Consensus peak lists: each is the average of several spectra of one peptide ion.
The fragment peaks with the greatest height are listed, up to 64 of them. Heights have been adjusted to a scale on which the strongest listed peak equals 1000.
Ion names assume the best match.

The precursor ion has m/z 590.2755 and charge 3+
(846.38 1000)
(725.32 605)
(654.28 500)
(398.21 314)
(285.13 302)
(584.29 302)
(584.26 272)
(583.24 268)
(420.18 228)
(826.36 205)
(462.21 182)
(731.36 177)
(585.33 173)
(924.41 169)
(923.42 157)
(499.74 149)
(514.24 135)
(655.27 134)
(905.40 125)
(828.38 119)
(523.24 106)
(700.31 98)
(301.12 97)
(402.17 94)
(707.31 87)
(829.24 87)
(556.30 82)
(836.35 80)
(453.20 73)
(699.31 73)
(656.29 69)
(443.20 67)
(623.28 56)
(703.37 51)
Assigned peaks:
- 420.18: y3 +HTY
- 583.24: y4 +Y
- 654.28: y5 +A
- 725.32: y6 +A
- 826.36: y7 +T
- 923.42: y8 +P
- 462.21: y8^2
- 285.13: b2 +FH
- 398.21: b3 +L
- 584.29: b4 +W
- 731.36: b5 +F
- 846.38: b6 +D
- 402.17: y3-H2O
- 707.31: y6-H2O
- 905.40: y8-H2O
- 453.20: y8-H2O^2
- 828.38: b6-H2O
- 556.30: a4
- 703.37: a5
- 584.26: p-H2O^3
- 301.12: internal YH
- 443.20: internal AAYH
- 655.27: y5 13C
- 924.41: y8 13C
Candidates, best first:
#1 FHLWFDPTAAYHTY	0.99
PTMs: none | Chemical formula: C88H109N19O21 | Calculated mass: 1767.8045 Da | Matched intensity: 85%

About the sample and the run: The sample under study is from Zea mays. Frag. method: CID.